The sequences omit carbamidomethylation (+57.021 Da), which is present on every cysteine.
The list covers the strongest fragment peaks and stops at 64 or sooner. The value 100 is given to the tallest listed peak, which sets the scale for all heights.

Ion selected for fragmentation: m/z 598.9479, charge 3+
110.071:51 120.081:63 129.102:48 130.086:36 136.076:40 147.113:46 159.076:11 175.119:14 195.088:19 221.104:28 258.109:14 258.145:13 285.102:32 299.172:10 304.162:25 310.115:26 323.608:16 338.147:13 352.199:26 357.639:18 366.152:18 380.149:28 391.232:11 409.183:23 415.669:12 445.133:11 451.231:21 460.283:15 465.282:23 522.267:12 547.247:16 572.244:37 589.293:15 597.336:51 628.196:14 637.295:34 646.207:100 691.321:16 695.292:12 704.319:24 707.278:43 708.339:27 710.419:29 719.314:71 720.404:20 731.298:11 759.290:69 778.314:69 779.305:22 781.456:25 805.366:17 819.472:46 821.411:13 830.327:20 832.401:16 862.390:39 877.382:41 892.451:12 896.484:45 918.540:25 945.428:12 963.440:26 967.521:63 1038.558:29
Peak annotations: 147.113 (y1 +K), 589.293 (y5), 704.319 (y6 +D), 805.366 (y7 +T), 862.390 (y8 +G), 963.440 (y9 +T), 195.088 (b2 +GH), 310.115 (b3 +D), 409.183 (b4 +V), 572.244 (b5 +Y), 719.314 (b6 +F), 832.401 (b7 +L), 129.102 (y1-H2O), 130.086 (y1-NH3), 258.145 (y2-NH3), 945.428 (y9-H2O), 691.321 (a6), 110.071 (immonium H), 120.081 (immonium F), 136.076 (immonium Y)
Candidate: GHDVYFLTGTDENAQK 99%
PTMs: none
Theoretical neutral mass: 1793.8220 Da
Backbone bonds with an ion: 11 of 15
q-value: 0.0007
Order not fixed by the main ion series: G1-H2, E12-Q15
Looks chimeric with: ITHLPTGVVVACQDER (3+), giving 175.119 (y1), 304.162 (y2), 352.199 (b3), 465.282 (b4), 547.247 (y4), 707.278 (y5), 720.404 (b7), 778.314 (y6), 819.472 (b8), 877.382 (y7), 918.540 (b9)

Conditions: Peptides were generated by digestion with trypsin. Tandem mass spectra were obtained on Orbitrap Exploris 480 by means of HCD fragmentation.